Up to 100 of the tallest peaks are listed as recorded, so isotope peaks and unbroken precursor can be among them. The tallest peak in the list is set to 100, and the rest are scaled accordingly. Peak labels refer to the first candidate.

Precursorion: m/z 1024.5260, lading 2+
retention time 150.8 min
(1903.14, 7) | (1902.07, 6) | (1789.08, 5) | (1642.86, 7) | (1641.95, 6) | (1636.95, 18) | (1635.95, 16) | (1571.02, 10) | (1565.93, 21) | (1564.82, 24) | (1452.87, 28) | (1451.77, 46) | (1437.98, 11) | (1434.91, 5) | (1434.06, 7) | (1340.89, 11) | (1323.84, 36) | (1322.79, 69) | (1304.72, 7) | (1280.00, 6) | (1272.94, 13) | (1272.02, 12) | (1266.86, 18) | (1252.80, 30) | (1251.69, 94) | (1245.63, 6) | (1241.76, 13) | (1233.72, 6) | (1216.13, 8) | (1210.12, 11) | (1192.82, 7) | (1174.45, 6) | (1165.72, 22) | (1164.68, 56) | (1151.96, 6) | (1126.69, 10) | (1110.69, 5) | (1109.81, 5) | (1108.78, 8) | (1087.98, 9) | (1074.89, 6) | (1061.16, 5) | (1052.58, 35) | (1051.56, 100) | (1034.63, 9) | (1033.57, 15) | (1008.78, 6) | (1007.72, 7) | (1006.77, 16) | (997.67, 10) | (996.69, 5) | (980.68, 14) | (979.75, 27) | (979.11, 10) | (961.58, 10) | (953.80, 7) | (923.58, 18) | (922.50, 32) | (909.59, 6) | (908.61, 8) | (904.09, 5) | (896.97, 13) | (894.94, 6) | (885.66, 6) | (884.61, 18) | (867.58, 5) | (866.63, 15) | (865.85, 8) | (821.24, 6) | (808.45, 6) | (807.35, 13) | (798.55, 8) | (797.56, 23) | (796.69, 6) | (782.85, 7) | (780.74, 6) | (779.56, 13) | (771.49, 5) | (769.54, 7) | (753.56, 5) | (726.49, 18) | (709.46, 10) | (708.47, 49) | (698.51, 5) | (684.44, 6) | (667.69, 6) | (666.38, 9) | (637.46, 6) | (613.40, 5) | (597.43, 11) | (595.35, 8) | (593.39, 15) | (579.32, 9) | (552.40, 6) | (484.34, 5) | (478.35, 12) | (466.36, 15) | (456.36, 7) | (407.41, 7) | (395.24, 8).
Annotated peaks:
* 407.41 = y3 +FLK
* 478.35 = y4 +A
* 593.39 = y5 +D
* 708.47 = y6 +D
* 922.50 = y8 +DV
* 1051.56 = y9 +E
* 1164.68 = y10 +I
* 1251.69 = y11 +S
* 1322.79 = y12 +A
* 1451.77 = y13 +E
* 1564.82 = y14 +L
* 1635.95 = y15 +A
* 484.34 = b5
* 597.43 = b6 +L
* 726.49 = b7 +E
* 797.56 = b8 +A
* 884.61 = b9 +S
* 997.67 = b10 +I
* 1126.69 = b11 +E
* 1241.76 = b12 +D
* 1340.89 = b13 +V
* 1641.95 = b16 +DDA
* 1789.08 = b17 +F
* 1033.57 = y9-H2O
* 1233.72 = y11-H2O
* 1304.72 = y12-H2O
* 395.24 = b4-H2O
* 466.36 = b5-H2O
* 579.32 = b6-H2O
* 779.56 = b8-H2O
* 1108.78 = b11-H2O
* 456.36 = a5
* 698.51 = a7
* 769.54 = a8
* 709.46 = y6 iso1
* 780.74 = b8-H2O iso1
* 798.55 = b8 iso1
* 885.66 = b9 iso1
* 923.58 = y8 iso1
* 1034.63 = y9-H2O iso1
* 1052.58 = y9 iso1
* 1109.81 = b11-H2O iso1
* 1165.72 = y10 iso1
* 1252.80 = y11 iso1
* 1323.84 = y12 iso1
* 1452.87 = y13 iso1
* 1565.93 = y14 iso1
* 1636.95 = y15 iso1
* 1642.86 = b16 iso1
Likeliest peptide: EGLLALEASIEDVDDAFLK
ID confidence: 0.99
Next best: nothing close
PTMs: none
Elemental formula: C91H146N20O33
Calculated monoisotopic mass: 2047.0361 Da
Matched intensity: 70%
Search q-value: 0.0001
Organism: Bacillus subtilis
Stretches of unproven order: E1-L4, L18-K19

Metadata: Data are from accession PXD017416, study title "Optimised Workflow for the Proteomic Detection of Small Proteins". The sample is from Bacillus subtilis subsp. subtilis str. 168. Proteins were cut into peptides with trypsin. Method used for fragmentation: CID. Fragment m/z values are accurate only to about 0.5.